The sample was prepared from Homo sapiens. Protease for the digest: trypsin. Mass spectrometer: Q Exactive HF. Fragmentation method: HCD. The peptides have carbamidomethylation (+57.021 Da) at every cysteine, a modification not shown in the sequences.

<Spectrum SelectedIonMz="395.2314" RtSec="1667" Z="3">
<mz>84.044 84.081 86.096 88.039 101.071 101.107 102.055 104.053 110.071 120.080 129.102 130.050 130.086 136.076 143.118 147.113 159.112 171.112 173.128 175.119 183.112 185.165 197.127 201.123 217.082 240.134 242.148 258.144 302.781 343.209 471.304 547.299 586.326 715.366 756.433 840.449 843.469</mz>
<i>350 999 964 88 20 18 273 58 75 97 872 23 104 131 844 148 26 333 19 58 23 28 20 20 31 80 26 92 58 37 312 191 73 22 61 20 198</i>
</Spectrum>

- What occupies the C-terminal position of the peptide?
  Lysine, written K.

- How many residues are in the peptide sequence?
  Its length is 12 residues.

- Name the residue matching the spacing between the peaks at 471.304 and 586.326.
  They sit 115.022 apart, and that matches aspartate (D) (residue mass 115.027).

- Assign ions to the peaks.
  y1 147.113 | y4 471.304 | y5 586.326 | y7 756.433 | y8 843.469 | b2 171.112 | b3 242.148 | y1-H2O 129.102 | y1-NH3 130.086 | a2 143.118 | internal AVS-H2O 240.134 | internal AVS 258.144 | imm. K-NH3 84.081 | imm. L/I 86.096 | imm. D 88.039 | imm. K 101.107

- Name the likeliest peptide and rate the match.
  AVAVSGLDPARK
Posterior probability: 99%

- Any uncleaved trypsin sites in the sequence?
  1; cleavage was missed after R11.

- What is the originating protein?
  Tenascin-X (TNXB, P22105), residues 3314 to 3325.

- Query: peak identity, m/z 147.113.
  Ion: y1. m/z: 147.113. Corresponds to the last residue (K), charge 1+.